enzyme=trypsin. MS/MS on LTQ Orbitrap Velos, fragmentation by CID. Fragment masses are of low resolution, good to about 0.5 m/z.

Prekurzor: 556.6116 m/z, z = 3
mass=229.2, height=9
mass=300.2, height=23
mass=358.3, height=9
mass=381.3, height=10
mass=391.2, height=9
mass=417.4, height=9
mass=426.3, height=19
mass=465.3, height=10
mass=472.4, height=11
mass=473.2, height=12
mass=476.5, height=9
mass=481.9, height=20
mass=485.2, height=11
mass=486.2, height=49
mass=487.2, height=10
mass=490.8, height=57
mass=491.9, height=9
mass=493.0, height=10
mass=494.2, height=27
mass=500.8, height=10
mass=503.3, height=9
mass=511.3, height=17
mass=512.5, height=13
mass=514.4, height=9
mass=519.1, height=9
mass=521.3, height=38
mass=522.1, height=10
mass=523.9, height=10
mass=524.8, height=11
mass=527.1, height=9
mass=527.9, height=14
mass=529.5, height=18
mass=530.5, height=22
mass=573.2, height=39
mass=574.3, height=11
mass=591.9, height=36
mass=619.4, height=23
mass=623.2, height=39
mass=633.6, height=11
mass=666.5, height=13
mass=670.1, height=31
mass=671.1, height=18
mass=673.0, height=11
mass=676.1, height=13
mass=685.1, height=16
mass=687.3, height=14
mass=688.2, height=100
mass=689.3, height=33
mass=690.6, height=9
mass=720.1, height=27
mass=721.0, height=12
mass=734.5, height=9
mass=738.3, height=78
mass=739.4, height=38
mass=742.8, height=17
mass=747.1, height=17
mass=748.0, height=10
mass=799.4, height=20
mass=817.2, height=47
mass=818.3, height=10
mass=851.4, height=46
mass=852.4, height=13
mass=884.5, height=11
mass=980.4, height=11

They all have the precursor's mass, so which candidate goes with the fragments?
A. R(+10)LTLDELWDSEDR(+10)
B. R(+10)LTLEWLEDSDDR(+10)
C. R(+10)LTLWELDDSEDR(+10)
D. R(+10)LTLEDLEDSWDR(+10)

Final answer: D, R(+10)LTLEDLEDSWDR(+10). Matched b and y ions stand at 12 for A, 6 for B, 6 for C and 17 for D.

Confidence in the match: 99%
Peak annotations: y2 at 300.2, b7(2+) at 426.3, y3 at 486.2, y3 isotope at 487.2, b8(2+) at 490.8, b4 at 494.2, y4 at 573.2, y4 isotope at 574.3, b10(2+) at 591.9, b5 at 623.2, y5 at 688.2, y5 isotope at 689.3, b6 at 738.3, b6 isotope at 739.4, y6 at 817.2, y6 isotope at 818.3, b7 at 851.4, b7 isotope at 852.4, b8 at 980.4